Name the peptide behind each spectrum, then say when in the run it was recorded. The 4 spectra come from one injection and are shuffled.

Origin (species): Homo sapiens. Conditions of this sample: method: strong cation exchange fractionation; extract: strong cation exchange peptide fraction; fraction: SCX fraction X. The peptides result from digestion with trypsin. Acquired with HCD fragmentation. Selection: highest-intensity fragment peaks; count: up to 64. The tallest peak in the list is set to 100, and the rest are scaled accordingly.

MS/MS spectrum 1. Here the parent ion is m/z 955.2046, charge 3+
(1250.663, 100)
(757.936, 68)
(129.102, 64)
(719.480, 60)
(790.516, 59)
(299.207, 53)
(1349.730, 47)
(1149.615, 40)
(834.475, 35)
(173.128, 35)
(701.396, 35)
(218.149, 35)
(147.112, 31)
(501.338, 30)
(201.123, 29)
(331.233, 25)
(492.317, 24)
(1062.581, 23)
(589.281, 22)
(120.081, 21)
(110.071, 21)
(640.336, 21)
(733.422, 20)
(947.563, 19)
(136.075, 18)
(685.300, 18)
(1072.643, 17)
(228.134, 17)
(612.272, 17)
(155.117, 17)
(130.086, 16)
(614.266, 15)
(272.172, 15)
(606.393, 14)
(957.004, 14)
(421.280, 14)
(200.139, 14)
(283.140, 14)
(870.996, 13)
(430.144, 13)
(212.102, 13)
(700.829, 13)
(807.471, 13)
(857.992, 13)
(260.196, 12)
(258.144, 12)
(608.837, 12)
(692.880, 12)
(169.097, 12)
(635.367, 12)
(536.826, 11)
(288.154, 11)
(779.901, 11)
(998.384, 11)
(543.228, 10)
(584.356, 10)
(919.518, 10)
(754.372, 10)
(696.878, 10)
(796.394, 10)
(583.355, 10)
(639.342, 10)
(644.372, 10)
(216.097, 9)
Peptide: KVAPPLIAPNASQNLVTSDLTTMGLIAK [99%]
Annotation: y1-H2O = 129.10; y1-NH3 = 130.09; y1 = 147.11; internal AP = 169.10; y2-H2O = 200.14; y2-NH3 = 201.12; internal PN = 212.10; internal SQ = 216.10; y2 = 218.15; internal NL = 228.13; internal APN = 283.14; internal VTS = 288.15; b3 = 299.21; y3 = 331.23; internal PPLI = 421.28; internal PPLIA = 492.32; y5 = 501.34; b11^2 = 536.83; b6 = 606.39; internal PNASQN = 612.27; b13-H2O^2 = 635.37; b13^2 = 644.37; b14-NH3^2 = 692.88; b14^2 = 701.40; b7 = 719.48; y7 = 733.42; b15^2 = 757.94; b8 = 790.52; b16^2 = 807.47; y8 = 834.48; b17^2 = 857.99; y9 = 947.56; y10 = 1062.58; b11 = 1072.64; y11 = 1149.62; y12 = 1250.66; y13 = 1349.73
tR = 147.7 min

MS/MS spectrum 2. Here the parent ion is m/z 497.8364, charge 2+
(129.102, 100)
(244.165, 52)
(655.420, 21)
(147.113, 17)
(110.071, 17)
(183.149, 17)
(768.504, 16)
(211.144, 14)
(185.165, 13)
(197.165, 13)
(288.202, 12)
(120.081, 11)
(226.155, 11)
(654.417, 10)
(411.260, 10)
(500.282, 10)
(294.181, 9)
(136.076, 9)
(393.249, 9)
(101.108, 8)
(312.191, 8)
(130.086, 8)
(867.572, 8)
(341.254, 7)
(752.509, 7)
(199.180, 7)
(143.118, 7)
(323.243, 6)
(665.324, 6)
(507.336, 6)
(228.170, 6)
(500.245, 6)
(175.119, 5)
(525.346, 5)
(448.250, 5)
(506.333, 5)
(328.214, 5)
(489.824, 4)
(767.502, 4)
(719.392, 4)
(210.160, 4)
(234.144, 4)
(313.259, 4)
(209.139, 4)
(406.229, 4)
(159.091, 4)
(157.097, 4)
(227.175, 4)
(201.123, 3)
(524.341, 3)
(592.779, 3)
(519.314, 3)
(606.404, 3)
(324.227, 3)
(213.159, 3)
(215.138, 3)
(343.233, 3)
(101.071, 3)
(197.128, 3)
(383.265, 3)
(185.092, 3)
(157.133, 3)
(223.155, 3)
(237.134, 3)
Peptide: KVLPITVPK [99%]
Annotation: a1 = 101.11; y1-H2O = 129.10; y1-NH3 = 130.09; y1 = 147.11; b2-H2O = 210.16; b2-NH3 = 211.14; y2-H2O = 226.16; b2 = 228.17; y2 = 244.17; internal PIT-H2O = 294.18; internal PIT = 312.19; a3 = 313.26; b3-H2O = 323.24; b3-NH3 = 324.23; b3 = 341.25; y3 = 343.23; internal PITV = 411.26; y6 = 654.42; y7 = 767.50
tR = 53.0 min

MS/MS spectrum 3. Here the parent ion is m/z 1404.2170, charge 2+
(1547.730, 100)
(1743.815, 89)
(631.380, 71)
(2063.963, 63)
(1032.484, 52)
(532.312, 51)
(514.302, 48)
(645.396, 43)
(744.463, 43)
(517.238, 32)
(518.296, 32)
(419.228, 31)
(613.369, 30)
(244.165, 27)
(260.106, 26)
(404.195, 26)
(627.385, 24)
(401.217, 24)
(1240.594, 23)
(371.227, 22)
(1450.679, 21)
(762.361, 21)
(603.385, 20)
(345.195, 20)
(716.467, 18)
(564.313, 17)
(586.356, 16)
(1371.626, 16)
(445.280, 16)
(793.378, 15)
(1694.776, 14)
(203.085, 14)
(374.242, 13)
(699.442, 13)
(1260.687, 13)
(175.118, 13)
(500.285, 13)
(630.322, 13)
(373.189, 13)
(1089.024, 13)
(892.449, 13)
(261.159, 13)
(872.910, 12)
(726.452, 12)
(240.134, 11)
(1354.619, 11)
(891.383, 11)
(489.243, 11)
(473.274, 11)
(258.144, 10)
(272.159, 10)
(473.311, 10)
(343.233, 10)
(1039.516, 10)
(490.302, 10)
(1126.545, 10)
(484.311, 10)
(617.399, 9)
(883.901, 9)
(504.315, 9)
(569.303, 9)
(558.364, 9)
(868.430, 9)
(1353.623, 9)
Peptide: VSALFLLPASNFPPPHLEDNMLC[Carbamidomethyl]PK [99%]
Annotation: b3-H2O = 240.13; y2 = 244.17; b3 = 258.14; internal LF = 261.16; internal SAL = 272.16; a4 = 343.23; b4 = 371.23; internal LFL = 374.24; y3 = 404.20; internal SALF = 419.23; internal ALFL = 445.28; a5 = 490.30; b5-H2O = 500.29; internal PASNF = 517.24; b5 = 518.30; a6 = 603.39; b6-H2O = 613.37; b6 = 631.38; a7 = 716.47; b7-H2O = 726.45; b7 = 744.46; y6 = 762.36; y18^2 = 1032.48; y19^2 = 1089.02; b12 = 1260.69; y11 = 1353.62; y11+i = 1354.62; y12 = 1450.68; y13 = 1547.73; y18 = 2063.96
tR = 161.8 min

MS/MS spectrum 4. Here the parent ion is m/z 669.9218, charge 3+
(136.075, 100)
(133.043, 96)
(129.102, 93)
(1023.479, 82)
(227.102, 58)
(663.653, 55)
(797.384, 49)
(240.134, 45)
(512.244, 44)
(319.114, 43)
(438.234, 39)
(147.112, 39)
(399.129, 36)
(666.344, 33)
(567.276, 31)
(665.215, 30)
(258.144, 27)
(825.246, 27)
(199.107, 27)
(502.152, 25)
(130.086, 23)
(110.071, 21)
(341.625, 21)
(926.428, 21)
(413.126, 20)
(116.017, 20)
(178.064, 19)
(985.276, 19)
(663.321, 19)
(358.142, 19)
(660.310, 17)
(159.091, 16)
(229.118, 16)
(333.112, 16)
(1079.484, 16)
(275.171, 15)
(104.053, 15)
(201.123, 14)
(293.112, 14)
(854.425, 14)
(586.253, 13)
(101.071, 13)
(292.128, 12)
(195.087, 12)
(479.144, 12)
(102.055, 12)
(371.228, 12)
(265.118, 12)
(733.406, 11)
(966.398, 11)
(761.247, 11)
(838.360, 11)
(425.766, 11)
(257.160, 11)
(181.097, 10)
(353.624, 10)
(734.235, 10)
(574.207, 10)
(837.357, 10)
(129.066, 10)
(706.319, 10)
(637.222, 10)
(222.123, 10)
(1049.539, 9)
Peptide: GHM[Oxidation]C[Carbamidomethyl]YC[Carbamidomethyl]C[Carbamidomethyl]PEMVEYQK [99%]
Annotation: Imm-Q = 101.07; Imm-E = 102.06; Imm-M = 104.05; Imm-H = 110.07; y1-H2O = 129.10; y1-NH3 = 130.09; Imm-C(cam) = 133.04; Imm-Y = 136.08; y1 = 147.11; b2 = 195.09; internal PE-CO = 199.11; internal VE-CO = 201.12; internal PE = 227.10; internal VE = 229.12; y2-H2O = 257.16; y2-NH3 = 258.14; internal EY-CO = 265.12; y2 = 275.17; internal YQ = 292.13; internal EY = 293.11; b5^2 = 333.11; internal PEM = 358.14; b6^2 = 413.13; y3 = 438.23; b4 = 502.15; y8^2 = 512.24; y4 = 567.28; internal PEMVE = 586.25; a5 = 637.22; b5 = 665.22; y5 = 666.34; b6-CH4SO = 761.25; y6 = 797.38; b6 = 825.25; y7 = 926.43; b7 = 985.28; y8 = 1023.48
tR = 38.9 min